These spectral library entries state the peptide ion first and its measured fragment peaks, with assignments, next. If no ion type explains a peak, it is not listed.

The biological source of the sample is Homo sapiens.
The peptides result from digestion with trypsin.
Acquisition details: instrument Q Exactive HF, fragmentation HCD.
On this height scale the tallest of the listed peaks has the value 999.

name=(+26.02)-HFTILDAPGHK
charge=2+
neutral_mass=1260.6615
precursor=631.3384
m/z           norm. int.    assignment
824.429       104           b7
753.390       231           b6
525.280       95            b4
509.282       117           y5
438.245       337           y4
412.197       133           b3
311.150       321           b2
292.140       142           int. PGH
284.172       165           y2
283.155       191           a2
266.161       103           y2-H2O
226.118       146           int. APG
164.081       656           b1
147.112       453           y1
136.087       682           a1
130.086       268           y1-NH3
129.102       999           y1-H2O
120.080       701           immonium F
Reliability: high

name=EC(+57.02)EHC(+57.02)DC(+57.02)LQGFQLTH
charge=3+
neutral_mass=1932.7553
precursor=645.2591
m/z           norm. int.    assignment
1104.354      48            b8
991.268       232           b7
973.257       135           b7-H2O
963.271       143           a7
831.240       167           b6
813.389       143           y7-NH3
813.226       403           b6-H2O
812.400       59            y7-H2O
716.209       56            b5
702.355       213           y6
698.200       82            b5-H2O
573.153       50            int. HC(+57.02)DC(+57.02)
556.180       104           b4
542.164       45            int. EHC(+57.02)D
538.170       223           b4-H2O
528.187       45            a4
498.265       70            y4
481.239       154           y4-NH3
480.255       85            y4-H2O
446.241       54            int. LQGF
436.094       75            int. C(+57.02)DC(+57.02)
427.138       84            int. C(+57.02)EH
413.123       99            int. HC(+57.02)D
407.117       43            b6-H2O^2+
370.207       163           y3
352.197       35            y3-H2O
343.196       59            int. QLT
333.155       351           int. QGF
325.187       49            int. QLT-H2O
298.095       37            int. HC(+57.02)
290.081       46            b2
276.134       156           int. FQ
276.064       64            int. C(+57.02)D
272.069       176           b2-H2O
267.109       114           int. EH
257.124       516           y2
249.098       64            int. EH-H2O
242.149       44            int. LQ
239.113       271           y2-H2O
215.139       99            int. LT
214.155       58            int. LQ-CO
205.097       91            int. GF
197.128       39            int. LT-H2O
177.102       149           int. GF-CO
156.076       999           y1
133.043       405           immonium C(cam)
129.065       227           y2^2+
120.080       551           immonium F
Reliability: very high

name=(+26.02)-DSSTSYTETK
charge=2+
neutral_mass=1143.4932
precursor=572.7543
m/z           norm. int.    assignment
916.422       127           y8
898.414       26            y8-H2O
829.390       149           y7
811.378       27            y7-H2O
728.344       209           y6
710.335       34            y6-H2O
641.312       122           y5
623.303       28            y5-H2O
481.192       35            int. SYTE
478.250       229           y4
460.240       48            y4-H2O
453.197       39            int. TSYT
399.150       36            b4-H2O
394.158       29            int. YTE
377.202       72            y3
376.149       34            int. YTE-H2O
359.191       183           y3-H2O
352.149       50            int. TSY
334.139       149           int. TSY-H2O
332.145       58            int. TET
314.134       42            int. TET-H2O
298.102       183           b3-H2O
288.118       22            a3
265.118       45            int. YT
251.102       90            int. SY
248.160       424           y2
247.107       64            int. YT-H2O
231.097       119           int. TE
230.150       109           y2-H2O
229.081       232           b2
223.107       122           int. SY-CO
213.087       60            int. TE-H2O
211.071       510           b2-H2O
201.086       999           a2
189.087       58            int. ST
171.076       81            int. ST-H2O
161.092       47            int. ST-CO
147.112       233           y1
142.049       29            b1
136.075       152           immonium Y
130.086       141           y1-NH3
129.102       224           y1-H2O
Reliability: high